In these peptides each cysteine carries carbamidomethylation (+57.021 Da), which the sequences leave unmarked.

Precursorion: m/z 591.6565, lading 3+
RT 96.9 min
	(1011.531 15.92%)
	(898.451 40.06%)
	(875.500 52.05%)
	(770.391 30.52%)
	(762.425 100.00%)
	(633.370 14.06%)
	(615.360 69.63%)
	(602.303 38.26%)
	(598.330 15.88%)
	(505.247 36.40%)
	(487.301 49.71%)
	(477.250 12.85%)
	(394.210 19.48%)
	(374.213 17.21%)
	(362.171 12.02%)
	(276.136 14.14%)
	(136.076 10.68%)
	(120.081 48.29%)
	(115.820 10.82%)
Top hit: YPMIPPAQLFQLQAR
Match probability: 0.98
Not ruled out: n/a
PTMs: none; Chemical formula: C83H129N21O20S; Calculated monoisotopic mass: 1771.9443 Da; Backbone bonds with an ion: 8 of 14; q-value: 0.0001; Neutral mass: 1771.948 Da; Order taken from the database: Y1-I4, P6-A7, Q13-R15
Assigned peaks: 120.081 = F immonium; 136.076 = Y immonium; 276.136 = int FQ; 374.213 = y3; 394.210 = int PPAQ; 477.250 = a4; 487.301 = y4; 505.247 = b4; 598.330 = y5-NH3; 602.303 = b5; 615.360 = y5; 762.425 = y6; 770.391 = b7; 875.500 = y7; 898.451 = b8; 1011.531 = b9

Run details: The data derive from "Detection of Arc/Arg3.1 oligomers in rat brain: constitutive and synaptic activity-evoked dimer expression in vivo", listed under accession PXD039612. In terms of species, the sample is from Rattus norvegicus. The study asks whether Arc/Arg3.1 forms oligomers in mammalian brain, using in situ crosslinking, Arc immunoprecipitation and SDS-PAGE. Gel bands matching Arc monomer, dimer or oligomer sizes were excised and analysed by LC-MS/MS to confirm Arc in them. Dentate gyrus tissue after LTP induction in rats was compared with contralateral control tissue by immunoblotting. Digested with trypsin. Setup: Orbitrap Exploris 480, HCD.